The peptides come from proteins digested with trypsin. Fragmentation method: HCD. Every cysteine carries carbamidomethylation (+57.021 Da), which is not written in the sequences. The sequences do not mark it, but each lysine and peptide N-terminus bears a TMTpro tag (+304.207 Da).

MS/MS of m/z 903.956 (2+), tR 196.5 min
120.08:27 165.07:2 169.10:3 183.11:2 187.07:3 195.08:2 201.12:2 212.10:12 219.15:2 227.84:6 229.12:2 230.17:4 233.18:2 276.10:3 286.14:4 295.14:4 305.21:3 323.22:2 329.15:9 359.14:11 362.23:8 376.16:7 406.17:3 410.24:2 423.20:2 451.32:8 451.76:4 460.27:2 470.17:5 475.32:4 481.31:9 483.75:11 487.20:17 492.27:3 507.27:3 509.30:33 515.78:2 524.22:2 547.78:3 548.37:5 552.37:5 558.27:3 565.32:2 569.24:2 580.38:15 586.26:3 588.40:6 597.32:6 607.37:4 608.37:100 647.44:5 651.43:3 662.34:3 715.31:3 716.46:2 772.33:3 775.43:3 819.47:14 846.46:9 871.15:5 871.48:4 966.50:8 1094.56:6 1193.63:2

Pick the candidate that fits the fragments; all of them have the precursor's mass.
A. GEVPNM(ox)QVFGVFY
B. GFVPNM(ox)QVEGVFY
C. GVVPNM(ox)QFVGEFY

It's B: GFVPNM(ox)QVEGVFY. Matches among the b and y ions: 2 for A, 8 for B and 3 for C.

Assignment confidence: 0.99
Identified fragments:
329.15,y2
362.23,b1
509.30,b2
608.37,b3
819.47,b5
966.50,b6
1094.56,b7
1193.63,b8
481.31,a2
580.38,a3
187.07,internal EG
201.12,internal VE-CO
212.10,internal PN
229.12,internal VE
276.10,internal M(ox)Q
286.14,internal VEG
359.14,internal PNM(ox)
487.20,internal PNM(ox)Q
586.26,internal PNM(ox)QV
715.31,internal PNM(ox)QVE
120.08,F immonium
305.21,whole tag